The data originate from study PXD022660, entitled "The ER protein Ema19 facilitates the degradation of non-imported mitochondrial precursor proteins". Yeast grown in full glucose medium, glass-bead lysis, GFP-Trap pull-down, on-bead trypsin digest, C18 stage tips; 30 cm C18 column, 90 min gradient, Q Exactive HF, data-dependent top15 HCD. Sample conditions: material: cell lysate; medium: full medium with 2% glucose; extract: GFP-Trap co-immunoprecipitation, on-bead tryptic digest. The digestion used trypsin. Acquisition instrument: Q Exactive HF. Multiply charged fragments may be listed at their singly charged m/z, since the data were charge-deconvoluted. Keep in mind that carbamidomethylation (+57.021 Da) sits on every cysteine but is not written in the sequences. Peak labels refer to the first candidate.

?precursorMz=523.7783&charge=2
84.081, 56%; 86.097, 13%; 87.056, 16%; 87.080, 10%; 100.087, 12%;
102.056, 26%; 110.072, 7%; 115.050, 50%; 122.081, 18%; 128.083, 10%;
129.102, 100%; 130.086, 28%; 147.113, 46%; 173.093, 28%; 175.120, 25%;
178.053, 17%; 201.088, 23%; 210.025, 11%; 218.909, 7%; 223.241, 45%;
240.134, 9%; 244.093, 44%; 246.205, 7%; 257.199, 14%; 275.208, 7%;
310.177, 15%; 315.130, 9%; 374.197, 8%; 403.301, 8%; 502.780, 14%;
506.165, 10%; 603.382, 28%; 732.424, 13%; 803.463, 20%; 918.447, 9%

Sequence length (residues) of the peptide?
Number of residues: 9.

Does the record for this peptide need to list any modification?
Yes, as follows: carbamylation on the N-terminus.

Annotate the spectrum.
147.11 → y1+
275.21 → y2+
403.30 → y3+
603.38 → y5+
732.42 → y6+
803.46 → y7+
115.05 → b1+
244.09 → b2+
315.13 → b3+
129.10 → y1-H2O+
130.09 → y1-NH3+
257.20 → y2-H2O+
87.06 → a1+
84.08 → imm K-NH3
102.06 → imm E

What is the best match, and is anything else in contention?
[Carbamyl]-AEAEAEKKK
Confidence in the match: 0.85
Competing matches: something unlisted (0.15)

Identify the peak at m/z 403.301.
That peak, m/z 403.301, is y3+: the last 3 residues (KKK), charge 1+.